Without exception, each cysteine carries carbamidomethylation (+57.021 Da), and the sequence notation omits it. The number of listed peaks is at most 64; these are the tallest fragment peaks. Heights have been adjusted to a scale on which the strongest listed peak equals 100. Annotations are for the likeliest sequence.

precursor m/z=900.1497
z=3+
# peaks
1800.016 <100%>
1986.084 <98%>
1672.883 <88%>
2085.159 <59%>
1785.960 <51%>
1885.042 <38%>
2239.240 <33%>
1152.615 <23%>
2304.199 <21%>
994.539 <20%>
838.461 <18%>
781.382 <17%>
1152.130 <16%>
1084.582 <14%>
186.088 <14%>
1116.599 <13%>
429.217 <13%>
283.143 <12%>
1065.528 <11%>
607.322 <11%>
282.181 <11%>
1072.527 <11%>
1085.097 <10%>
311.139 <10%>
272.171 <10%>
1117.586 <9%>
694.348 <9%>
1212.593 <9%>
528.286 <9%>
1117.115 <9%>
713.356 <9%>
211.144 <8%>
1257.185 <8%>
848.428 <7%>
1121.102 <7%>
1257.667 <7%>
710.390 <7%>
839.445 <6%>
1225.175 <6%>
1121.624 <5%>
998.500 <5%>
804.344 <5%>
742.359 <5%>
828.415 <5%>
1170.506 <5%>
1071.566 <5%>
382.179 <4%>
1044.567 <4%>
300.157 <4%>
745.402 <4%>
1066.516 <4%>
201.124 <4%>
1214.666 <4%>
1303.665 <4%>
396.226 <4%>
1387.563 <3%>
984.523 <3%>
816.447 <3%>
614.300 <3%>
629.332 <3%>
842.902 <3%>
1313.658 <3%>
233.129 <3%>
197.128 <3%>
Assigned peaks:
y18 1986.084
y15 1672.883
y19 2085.159
y16 1785.960
y17 1885.042
y21-CH4SO 2239.240
y23+++ 838.461
y21++ 1152.130
b2 186.088
y20++ 1116.599
int(PIAM(+15.99)) 429.217
b3 283.143
int(PIA) 282.181
int(PIAM(+15.99)V) 528.286
int(PI) 211.144
y23++ 1257.185
y6 745.402
int(VT) 201.124
b4 396.226
b6 614.300
int(PIAM(+15.99)VT) 629.332
Leading candidate: GQPIAM(+15.99)VTVIPSSNTVSVRPPYVNR
Confidence: high, 90%
Mods: oxidation on M6; Error: +0.0 ppm; Share of listed intensity explained: 54%; Bond coverage: 10 of 24; Source protein: Carcinoembryonic antigen-related cell adhesion molecule 5 (si:ch211-264f5.6, E9QJI4); Residues: 61-85; Stretches of unproven order: G1-Q2, P11-R19, P20-R25

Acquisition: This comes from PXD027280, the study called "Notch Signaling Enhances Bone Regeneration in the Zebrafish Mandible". Derived from Danio rerio. The sample: material: regenerating mandible tissue. Proteolytic enzyme: trypsin. The peptides were measured on Q Exactive HF. These are deconvoluted peaks, so an ion of higher charge, the precursor included, can appear at its 1+ m/z.